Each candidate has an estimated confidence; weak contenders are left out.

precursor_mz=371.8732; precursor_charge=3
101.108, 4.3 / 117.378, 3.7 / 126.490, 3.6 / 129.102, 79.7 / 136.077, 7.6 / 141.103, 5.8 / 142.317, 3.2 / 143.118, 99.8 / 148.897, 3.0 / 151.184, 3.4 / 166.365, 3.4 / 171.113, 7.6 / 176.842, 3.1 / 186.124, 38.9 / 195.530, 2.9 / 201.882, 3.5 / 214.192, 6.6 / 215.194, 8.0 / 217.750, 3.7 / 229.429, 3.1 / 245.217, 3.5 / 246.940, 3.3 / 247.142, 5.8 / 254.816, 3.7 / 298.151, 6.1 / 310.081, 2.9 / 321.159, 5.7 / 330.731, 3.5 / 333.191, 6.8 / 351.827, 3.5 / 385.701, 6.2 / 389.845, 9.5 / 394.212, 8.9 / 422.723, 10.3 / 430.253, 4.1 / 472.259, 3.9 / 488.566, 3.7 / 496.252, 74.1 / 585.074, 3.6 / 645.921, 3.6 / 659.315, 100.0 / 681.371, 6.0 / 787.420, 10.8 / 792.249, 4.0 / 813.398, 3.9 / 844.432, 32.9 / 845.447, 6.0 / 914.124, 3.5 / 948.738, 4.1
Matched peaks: 496.252 y4; 659.315 y5; 787.420 y6; 394.212 y6 2+; 844.432 y7; 422.723 y7 2+; 472.259 y8 2+; 171.113 b2; 321.159 y2-NH3; 385.701 y6-NH3 2+; 143.118 a2; 186.124 int. GK; 101.108 imm K; 136.077 imm Y
Candidate: GIVGKYGTRY
Posterior probability: 99%
Elemental formula: C51H80N14O14 | Calculated monoisotopic mass: 1112.5978 Da | Intensity explained: 64% | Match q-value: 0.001 | Source protein: Large ribosomal subunit protein eL43 (RPL37A, P61513) | Measured neutral mass: 1112.598 Da | Residues whose order the peaks leave open: G1-I2, G7-Y10

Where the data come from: Origin (species): Homo sapiens. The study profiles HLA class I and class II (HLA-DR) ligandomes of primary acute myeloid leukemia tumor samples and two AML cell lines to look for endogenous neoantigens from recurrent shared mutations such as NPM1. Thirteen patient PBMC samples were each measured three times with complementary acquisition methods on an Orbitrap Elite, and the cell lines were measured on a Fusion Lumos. Conditions of this sample: material: peripheral blood mononuclear cells; clinical group: acute myeloid leukemia; extract: HLA-bound peptides (immunoprecipitation). No protease was used to prepare these peptides. Peptides were fragmented with HCD.